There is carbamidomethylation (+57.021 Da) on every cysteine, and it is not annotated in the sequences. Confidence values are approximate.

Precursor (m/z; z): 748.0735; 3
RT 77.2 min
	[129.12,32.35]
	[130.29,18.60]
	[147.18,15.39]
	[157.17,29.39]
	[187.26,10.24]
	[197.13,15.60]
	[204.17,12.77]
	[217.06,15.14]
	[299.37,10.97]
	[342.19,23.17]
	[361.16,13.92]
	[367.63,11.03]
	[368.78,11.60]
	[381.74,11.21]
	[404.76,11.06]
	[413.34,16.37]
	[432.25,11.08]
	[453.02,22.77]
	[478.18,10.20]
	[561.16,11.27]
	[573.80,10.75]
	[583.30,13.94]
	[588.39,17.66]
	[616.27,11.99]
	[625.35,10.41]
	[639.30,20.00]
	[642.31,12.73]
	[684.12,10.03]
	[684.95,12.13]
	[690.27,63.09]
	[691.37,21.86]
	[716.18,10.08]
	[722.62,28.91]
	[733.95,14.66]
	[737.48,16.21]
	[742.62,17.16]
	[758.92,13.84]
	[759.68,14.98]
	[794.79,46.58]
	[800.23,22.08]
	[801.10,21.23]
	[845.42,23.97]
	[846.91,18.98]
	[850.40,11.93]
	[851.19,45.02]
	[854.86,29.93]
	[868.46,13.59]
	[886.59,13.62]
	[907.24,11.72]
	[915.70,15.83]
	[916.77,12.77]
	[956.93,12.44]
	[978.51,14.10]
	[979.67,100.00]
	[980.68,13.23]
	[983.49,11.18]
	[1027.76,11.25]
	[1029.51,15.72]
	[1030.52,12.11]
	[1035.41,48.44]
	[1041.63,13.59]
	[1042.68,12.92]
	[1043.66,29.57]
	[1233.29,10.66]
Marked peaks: y1+ = 147.18 | y3+ = 361.16 | y13++ = 758.92 | y14++ = 794.79 | y15++ = 851.19 | y16++ = 915.70 | y18++ = 979.67 | y19++ = 1043.66 | b1+ = 157.17 | b3+ = 342.19 | b4+ = 413.34 | y19-H2O+++ = 690.27 | a1+ or y1-H2O+ = 129.12
Rank 1: (+43.01)-LQGAEIAMINKVPMRADTLK
Confidence in the match: 90%
Modified residues: carbamylation on the N-terminus; Chemical formula: C96H168N28O29S2; Mass error: +0.6 ppm; Bond coverage: 9 of 19; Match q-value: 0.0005; Precursor neutral mass: 2241.199 Da

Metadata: In terms of species, the sample is from Methylorubrum extorquens PA1. The sample: strain: PA1; material: bacterial cells. Digest: trypsin. Precursors were fragmented using HCD; instrument: Orbitrap Fusion. Fragment tolerance: 0.5 m/z.